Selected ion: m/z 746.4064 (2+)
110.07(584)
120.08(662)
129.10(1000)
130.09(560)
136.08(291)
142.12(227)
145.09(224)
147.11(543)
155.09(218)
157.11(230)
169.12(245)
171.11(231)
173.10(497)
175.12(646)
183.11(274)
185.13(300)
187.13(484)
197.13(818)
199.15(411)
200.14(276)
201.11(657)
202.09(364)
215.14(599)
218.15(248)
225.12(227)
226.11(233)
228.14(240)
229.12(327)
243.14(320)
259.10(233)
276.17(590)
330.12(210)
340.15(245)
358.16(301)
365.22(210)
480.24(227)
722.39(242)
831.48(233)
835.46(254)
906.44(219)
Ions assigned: 120.08 [F immonium], 130.09 [y1-NH3], 147.11 [y1], 197.13 [b2-H2O], 200.14 [y2-H2O], 215.14 [b2], 218.15 [y2], 365.22 [y3], 480.24 [y4], 722.39 [y6], 835.46 [y7]
Proposed peptide: LTAEELLNKDFAK [0.99]
Modifications: none
Molecular formula: C67H110N16O22
Precursor mass error: +0.1 ppm
Matched intensity: 31%
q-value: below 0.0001
Organism: Mus musculus
Precursor neutral mass: 1490.798 Da

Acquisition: In terms of species, the sample is from Mus musculus. Recorded for this sample: strain: C57BL/6J; material: retina; extract: global proteome (no glycan enrichment). Proteins were proteolysed with trypsin. The instrument used was LTQ Orbitrap Velos.